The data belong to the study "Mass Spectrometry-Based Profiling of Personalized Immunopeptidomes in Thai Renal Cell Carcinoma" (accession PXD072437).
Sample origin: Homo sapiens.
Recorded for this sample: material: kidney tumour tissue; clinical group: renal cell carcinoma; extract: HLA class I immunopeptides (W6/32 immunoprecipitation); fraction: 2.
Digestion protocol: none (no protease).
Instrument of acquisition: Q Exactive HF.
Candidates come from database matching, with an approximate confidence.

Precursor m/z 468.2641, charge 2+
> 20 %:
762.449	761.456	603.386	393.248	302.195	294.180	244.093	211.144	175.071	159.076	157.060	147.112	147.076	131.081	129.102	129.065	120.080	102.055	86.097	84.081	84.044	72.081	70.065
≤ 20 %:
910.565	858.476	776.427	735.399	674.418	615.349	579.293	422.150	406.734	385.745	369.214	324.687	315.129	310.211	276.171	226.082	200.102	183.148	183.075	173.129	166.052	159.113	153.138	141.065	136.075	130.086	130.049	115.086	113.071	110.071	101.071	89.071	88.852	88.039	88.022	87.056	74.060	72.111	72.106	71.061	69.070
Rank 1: SSSAPIVFK (near certain, 99%)
Modifications: none | Formula: C43H70N10O13 | Explained intensity: 66% | Backbone bonds with an ion: 6 of 8 | Source protein: Suppressor of cytokine signaling 6 (SOCS6, O14544) | Location: 106-114 | Organism: Homo sapiens | Precursor neutral mass: 934.514 Da | Residues the ladder does not order: P5-I6
Labelled peaks:
| m/z | ion |
|---|---|
| 147.112 | y1 |
| 294.180 | y2 |
| 393.248 | y3 |
| 603.386 | y5 |
| 302.195 | y5 2+ |
| 674.418 | y6 |
| 761.456 | y7 |
| 175.071 | b2 |
| 129.102 | y1-H2O |
| 130.086 | y1-NH3 |
| 276.171 | y2-H2O |
| 157.060 | b2-H2O |
| 244.093 | b3-H2O |
| 315.129 | b4-H2O |
| 147.076 | a2 |
| 131.081 | int SA-CO |
| 141.065 | int SA-H2O |
| 159.076 | int SA |
| 183.148 | int PI-CO |
| 211.144 | int PI |
| 310.211 | int PIV |
| 369.214 | int SAPI |
| 70.065 | immonium P |
| 72.081 | immonium V |
| 84.081 | immonium K-NH3 |
| 86.097 | immonium L/I |
| 120.080 | immonium F |